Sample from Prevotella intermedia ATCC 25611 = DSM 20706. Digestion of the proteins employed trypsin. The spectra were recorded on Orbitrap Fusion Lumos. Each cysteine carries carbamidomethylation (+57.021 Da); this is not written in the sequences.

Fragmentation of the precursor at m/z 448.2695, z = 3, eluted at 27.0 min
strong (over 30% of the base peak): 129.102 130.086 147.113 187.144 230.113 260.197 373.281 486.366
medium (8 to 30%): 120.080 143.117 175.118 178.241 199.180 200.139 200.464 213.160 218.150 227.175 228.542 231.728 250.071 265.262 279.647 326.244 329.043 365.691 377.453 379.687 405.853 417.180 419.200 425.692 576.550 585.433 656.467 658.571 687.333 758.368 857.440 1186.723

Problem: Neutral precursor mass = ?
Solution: The neutral mass is 1341.787 Da, from (m/z − 1.00728) × 3.

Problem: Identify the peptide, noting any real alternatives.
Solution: AKKDDEAVLLIK
Certainty: 0.99

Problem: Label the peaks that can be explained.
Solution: 129.102 = y1-H2O, 130.086 = y1-NH3, 147.113 = y1, 187.144 = y3 2+, 199.180 = int(LL-CO), 200.139 = b2, 213.160 = int(VL), 227.175 = int(LL), 260.197 = y2, 279.647 = b5 2+, 326.244 = int(VLL), 373.281 = y3, 379.687 = b7 2+, 486.366 = y4, 585.433 = y5, 656.467 = y6, 687.333 = b6, 758.368 = b7, 857.440 = b8

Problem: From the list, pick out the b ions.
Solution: b2, b5, b6, b7 and b8.

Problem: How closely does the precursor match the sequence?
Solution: The theoretical m/z is 448.2695, which gives an error of -0.1 ppm.

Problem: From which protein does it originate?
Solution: Internalin-like protein (PI172_0305, A0AAD1BGH2), residues 451 to 462; it is shared, with other genes numbering 7.